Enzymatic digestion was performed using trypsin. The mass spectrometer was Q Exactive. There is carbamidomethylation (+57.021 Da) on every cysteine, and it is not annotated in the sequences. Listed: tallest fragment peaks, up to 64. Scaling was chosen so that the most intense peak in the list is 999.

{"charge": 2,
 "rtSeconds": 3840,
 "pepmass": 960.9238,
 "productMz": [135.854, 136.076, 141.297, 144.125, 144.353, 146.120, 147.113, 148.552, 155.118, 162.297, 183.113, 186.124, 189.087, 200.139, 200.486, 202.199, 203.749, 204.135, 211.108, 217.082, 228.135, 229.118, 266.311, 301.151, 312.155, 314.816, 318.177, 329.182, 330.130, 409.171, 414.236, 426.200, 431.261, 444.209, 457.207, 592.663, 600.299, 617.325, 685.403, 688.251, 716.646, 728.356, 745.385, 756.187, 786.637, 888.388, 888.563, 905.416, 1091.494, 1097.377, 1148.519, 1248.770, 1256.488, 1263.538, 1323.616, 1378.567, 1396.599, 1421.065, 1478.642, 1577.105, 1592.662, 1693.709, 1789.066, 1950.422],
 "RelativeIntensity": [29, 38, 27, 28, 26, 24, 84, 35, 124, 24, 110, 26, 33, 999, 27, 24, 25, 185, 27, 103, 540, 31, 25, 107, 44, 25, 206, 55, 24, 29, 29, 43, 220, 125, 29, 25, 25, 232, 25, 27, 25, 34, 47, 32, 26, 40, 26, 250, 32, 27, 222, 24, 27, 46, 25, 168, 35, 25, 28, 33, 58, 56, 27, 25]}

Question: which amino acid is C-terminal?
Residue: lysine (K).

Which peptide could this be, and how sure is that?
NITDVDDGWCQGELNGK
How sure: 0.99

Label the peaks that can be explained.
  200.139 a2
  228.135 b2
  905.416 y8
  617.325 y6
  1148.519 y10
  431.261 y4
  318.177 y3
  204.135 y2
  1378.567 y12
  444.209 b4
  301.151 y3-NH3
  217.082 internal TD
  147.113 y1
  1592.662 y14
  1693.709 y15
  329.182 b3
  745.385 y7
  1263.538 y11
  312.155 b3-NH3
  426.200 b4-H2O
  888.388 y8-NH3
  728.356 y7-NH3
  189.087 internal TD-CO
  1091.494 y9
  414.236 y4-NH3
  211.108 b2-NH3
  186.124 y2-H2O
  600.299 y6-NH3
  330.130 internal DVD

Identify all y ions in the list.
y1, y2, y3, y4, y6, y7, y8, y9, y10, y11, y12, y14 and y15.

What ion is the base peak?
Peak at m/z 200.139, assigned a2: the first 2 residues (NI), charge 1+, minus CO.

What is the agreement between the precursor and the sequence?
The m/z calculates to 960.9233, so the error is +0.6 ppm.